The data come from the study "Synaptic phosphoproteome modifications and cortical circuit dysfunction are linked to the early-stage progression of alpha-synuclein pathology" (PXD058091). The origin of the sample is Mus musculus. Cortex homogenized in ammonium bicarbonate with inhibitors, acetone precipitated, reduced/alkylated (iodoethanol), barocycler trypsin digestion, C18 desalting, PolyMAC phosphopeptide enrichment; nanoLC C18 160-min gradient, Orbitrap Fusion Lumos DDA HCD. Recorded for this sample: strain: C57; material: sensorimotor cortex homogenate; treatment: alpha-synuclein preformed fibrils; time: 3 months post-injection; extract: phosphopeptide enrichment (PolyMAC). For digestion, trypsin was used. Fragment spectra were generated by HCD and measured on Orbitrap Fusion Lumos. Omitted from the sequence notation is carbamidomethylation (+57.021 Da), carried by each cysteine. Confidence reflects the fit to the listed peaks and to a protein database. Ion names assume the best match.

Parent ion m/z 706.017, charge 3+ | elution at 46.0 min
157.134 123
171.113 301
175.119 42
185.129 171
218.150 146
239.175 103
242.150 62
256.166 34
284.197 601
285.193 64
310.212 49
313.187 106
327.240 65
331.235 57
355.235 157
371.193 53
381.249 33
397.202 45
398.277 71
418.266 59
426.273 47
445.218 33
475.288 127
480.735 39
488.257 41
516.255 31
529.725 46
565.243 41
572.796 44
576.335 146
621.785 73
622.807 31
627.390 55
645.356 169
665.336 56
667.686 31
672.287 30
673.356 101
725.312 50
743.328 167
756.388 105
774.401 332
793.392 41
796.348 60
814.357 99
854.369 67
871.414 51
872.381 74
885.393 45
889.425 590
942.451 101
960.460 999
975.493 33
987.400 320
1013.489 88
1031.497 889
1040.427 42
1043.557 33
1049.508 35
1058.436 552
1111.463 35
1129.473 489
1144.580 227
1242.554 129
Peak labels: y1 = 175.12; b6++ = 397.20; b8-H3PO4++ = 488.26; b11-H3PO4++ = 622.81; y5 = 627.39; b5 = 665.34; prec-H3PO4+++ = 673.36; b6 = 793.39; b8-H3PO4 = 975.49; y9 = 1043.56
Proposed peptide: IEREHQIS[+79.9663]PGDFPNLKR 90%
Theoretical neutral mass: 2115.0263 Da
Protein: EH domain-containing protein 3 (Ehd3, Q9QXY6)
Location: 342-358
Precursor neutral mass: 2115.029 Da
Residues the ladder does not order: I1-H5, I7-S8, P9-F12, P13-K16